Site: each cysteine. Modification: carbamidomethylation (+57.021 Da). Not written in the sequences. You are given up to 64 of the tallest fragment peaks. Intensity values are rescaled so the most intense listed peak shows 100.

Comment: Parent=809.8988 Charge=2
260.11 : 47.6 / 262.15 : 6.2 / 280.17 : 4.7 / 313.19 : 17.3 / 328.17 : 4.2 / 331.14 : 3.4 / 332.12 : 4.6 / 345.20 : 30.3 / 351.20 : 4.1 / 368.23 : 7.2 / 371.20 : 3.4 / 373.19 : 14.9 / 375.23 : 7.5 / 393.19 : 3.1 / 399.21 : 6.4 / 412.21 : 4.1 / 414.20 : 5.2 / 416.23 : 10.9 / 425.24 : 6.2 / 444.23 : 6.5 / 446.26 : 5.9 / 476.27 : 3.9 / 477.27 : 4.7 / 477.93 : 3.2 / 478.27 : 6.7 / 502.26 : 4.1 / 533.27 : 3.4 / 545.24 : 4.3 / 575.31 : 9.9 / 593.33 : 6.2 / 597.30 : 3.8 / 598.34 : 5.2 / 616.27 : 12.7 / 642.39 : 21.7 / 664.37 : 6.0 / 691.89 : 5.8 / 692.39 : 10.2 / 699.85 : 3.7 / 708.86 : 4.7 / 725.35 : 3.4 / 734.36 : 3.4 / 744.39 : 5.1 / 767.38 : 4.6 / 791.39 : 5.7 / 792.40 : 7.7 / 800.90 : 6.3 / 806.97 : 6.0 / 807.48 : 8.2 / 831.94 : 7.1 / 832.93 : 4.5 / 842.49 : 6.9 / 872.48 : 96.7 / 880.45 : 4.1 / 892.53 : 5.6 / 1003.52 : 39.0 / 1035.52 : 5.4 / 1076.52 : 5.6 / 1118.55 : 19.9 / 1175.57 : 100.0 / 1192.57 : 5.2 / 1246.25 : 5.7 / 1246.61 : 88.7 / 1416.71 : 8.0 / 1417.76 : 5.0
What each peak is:
  260.11 b_3
  262.15 y_2
  313.19 AGLA internal
  345.20 a_4
  373.19 b_4
  375.23 y_3
  416.23 a_5
  444.23 b_5
  502.26 y_9 2+
  575.31 y_5
  616.27 b_7
  699.85 y_14-H2O 2+
  708.86 y_14 2+
  744.39 y_15 2+
  800.90 precursor-H2O 2+
  872.48 y_8
  1003.52 y_9
  1118.55 y_10
  1175.57 y_11
  1246.61 y_12
  1416.71 y_14
Interpretation: MAGLAGDMPSLAELSR - firm
PTMs: none
Chemical formula: C67H115N19O23S2
Calculated mass: 1617.7855 Da
Precursor mass error: -1.5 ppm
Matched intensity: 69%
Backbone bonds with an ion: 11 of 15
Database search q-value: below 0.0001
Order not shown by the fragments: P9-L11, A12-E13, S15-R16

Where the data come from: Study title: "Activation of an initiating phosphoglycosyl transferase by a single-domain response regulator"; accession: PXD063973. organism=Myxococcus xanthus DK 1622. Digestion enzyme: trypsin. Fragment spectra were generated by HCD and measured on Orbitrap Exploris 480.